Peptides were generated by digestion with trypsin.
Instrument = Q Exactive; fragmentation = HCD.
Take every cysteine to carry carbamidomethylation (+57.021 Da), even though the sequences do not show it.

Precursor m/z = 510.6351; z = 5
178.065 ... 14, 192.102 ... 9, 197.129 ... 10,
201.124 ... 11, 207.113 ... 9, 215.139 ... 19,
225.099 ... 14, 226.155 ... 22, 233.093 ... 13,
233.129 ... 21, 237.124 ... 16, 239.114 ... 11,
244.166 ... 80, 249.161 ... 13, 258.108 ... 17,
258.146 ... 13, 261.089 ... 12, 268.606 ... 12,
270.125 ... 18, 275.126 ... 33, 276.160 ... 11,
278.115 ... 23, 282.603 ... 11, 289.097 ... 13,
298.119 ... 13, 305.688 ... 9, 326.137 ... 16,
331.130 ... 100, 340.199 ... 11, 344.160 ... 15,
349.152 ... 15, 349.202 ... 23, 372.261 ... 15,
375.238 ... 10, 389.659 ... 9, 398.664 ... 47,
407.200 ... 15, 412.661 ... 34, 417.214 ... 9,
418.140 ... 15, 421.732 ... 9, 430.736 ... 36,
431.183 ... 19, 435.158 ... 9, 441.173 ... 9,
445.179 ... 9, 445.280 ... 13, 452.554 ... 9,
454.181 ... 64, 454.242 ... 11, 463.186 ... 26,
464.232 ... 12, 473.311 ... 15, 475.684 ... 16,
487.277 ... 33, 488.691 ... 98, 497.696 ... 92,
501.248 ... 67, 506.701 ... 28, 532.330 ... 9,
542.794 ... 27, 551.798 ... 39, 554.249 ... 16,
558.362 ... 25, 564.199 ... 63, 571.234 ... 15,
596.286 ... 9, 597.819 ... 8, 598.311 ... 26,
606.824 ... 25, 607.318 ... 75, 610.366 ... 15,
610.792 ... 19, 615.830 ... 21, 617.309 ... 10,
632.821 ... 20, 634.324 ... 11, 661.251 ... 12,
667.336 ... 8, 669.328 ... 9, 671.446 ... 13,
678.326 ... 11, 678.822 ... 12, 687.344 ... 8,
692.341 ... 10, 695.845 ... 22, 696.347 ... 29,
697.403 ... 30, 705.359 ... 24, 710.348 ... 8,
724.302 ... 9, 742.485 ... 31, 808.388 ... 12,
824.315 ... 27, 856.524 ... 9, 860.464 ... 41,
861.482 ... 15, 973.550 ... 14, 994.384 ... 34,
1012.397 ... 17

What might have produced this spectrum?
HHCEPYTSFCQEIYSHTKPK 99%

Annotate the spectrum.
244.166: y2 +PK
372.261: y3 +K
473.311: y4 +T
610.366: y5 +H
305.688: y5^2+
697.403: y6 +S
349.202: y6^2+
860.464: y7 +Y
430.736: y7^2+
973.550: y8 +I
487.277: y8^2+
551.798: y9^2+ +E
615.830: y10^2+ +Q
695.845: y11^2+ +C
464.232: y11^3+
275.126: b2 +HH
435.158: b3 +C
564.199: b4 +E
282.603: b4^2+
661.251: b5 +P
331.130: b5^2+
824.315: b6 +Y
412.661: b6^2+
463.186: b7^2+ +T
1012.397: b8 +S
506.701: b8^2+
226.155: y2-H2O
340.199: y6-H2O^2+
421.732: y7-H2O^2+
542.794: y9-H2O^2+
606.824: y10-H2O^2+
607.318: y10-NH3^2+
454.181: b7-H2O^2+
994.384: b8-H2O
497.696: b8-H2O^2+
571.234: b9-H2O^2+
225.099: int. SH
239.114: int. HT
258.108: int. QE
289.097: int. CQ
418.140: int. CQE
454.242: int. SHTK
501.248: int. IYSH
696.347: y11^2+ iso1
Likely interfering peptide: YNALLAVQK, 2+, precursor 510.30. Ions: b2 278.115, b3 349.152, y4 445.280, y5 558.362, y6 671.446, y7 742.485, y8 856.524